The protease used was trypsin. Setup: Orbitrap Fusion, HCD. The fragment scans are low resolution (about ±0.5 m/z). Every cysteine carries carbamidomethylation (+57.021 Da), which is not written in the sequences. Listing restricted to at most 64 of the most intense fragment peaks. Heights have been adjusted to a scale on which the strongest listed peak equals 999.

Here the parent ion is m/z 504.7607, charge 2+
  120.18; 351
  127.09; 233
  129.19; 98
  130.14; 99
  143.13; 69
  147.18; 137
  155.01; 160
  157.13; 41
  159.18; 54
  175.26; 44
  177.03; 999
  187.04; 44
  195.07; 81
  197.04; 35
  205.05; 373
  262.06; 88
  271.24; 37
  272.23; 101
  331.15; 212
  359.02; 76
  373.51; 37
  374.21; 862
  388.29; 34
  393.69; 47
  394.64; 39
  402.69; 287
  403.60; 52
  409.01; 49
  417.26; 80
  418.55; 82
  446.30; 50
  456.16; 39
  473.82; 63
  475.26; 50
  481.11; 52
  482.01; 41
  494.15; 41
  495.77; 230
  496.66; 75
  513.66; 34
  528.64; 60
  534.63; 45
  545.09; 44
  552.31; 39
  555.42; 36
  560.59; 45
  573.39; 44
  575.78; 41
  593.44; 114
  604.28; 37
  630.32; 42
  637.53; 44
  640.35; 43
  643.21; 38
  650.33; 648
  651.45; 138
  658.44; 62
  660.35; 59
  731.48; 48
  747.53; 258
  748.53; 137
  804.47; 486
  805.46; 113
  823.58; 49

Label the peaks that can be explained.
147.18 is y1, 446.30 is y4, 593.44 is y5, 650.33 is y6, 747.53 is y7, 374.21 is y7^2, 804.47 is y8, 402.69 is y8^2, 205.05 is b2, 262.06 is b3, 359.02 is b4, 129.19 is y1-H2O, 130.14 is y1-NH3, 187.04 is b2-H2O, 660.35 is b7-H2O, 177.03 is a2, 331.15 is y3 or a4, 495.77 is precursor-H2O^2, 120.18 is imm F, 651.45 is y6 isotope, 748.53 is y7 isotope, 805.46 is y8 isotope

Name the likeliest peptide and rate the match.
GFGPGFDALK
Match confidence: confident, 99%

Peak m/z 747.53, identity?
It is y7 at m/z 747.53: the last 7 residues (PGFDALK), charge 1+.